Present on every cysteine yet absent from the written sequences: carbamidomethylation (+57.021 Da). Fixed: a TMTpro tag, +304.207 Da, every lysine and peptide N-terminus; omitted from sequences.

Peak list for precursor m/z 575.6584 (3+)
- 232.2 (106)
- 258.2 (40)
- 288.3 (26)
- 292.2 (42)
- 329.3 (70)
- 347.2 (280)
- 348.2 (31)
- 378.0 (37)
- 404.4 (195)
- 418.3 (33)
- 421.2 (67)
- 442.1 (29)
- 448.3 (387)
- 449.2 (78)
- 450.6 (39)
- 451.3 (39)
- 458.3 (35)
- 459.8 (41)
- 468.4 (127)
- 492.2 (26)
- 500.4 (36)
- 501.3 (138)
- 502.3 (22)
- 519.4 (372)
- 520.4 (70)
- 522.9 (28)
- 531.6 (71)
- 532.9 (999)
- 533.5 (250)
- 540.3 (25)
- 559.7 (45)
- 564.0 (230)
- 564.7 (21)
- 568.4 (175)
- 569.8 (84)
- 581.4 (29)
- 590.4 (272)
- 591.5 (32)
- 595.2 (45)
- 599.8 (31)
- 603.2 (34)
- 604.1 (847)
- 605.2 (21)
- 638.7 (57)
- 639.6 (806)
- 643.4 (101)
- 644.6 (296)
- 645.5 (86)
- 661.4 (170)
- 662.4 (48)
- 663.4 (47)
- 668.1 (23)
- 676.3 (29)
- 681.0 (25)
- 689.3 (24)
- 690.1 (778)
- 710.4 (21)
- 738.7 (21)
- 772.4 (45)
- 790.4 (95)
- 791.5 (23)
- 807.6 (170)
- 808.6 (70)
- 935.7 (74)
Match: LILYQEAAATN(deam)GR
Confidence: fairly confident
Modifications: deamidation on N11; Elemental formula: C70[13C]7H126N18[15N]2O24; Precursor error: +6.0 ppm; Intensity explained: 82%; Bonds covered: 10 of 12; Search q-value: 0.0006; Protein match: Nucleoporin NDC1 (NDC1, Q9BTX1)
Matched peaks: 232.2 -> y2, 329.3 -> y3-H2O, 347.2 -> y3, 404.4 -> b4++, 418.3 -> b1, 448.3 -> y4, 449.2 -> y4 13C, 459.8 -> y9++, 468.4 -> b5++, 501.3 -> y5-H2O, 519.4 -> y5, 520.4 -> y5 13C, 532.9 -> b6++, 568.4 -> b7++, 569.8 -> p-H2O+++, 590.4 -> y6, 591.5 -> y6 13C, 604.1 -> b8++, 639.6 -> b9++, 643.4 -> y7-H2O, 644.6 -> b3, 645.5 -> b3 13C, 661.4 -> y7, 662.4 -> y7 13C, 690.1 -> b10++, 790.4 -> y8, 791.5 -> y8 13C, 807.6 -> b4, 808.6 -> b4 13C, 935.7 -> b5

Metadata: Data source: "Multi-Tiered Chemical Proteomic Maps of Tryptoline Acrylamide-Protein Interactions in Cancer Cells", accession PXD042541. This sample is of Homo sapiens origin. Recorded for this sample: strain: Ramos; material: cells. Digestion: trypsin. The experiment used CID for fragmentation. Fragments were measured at unit resolution, so match them within 0.5 m/z.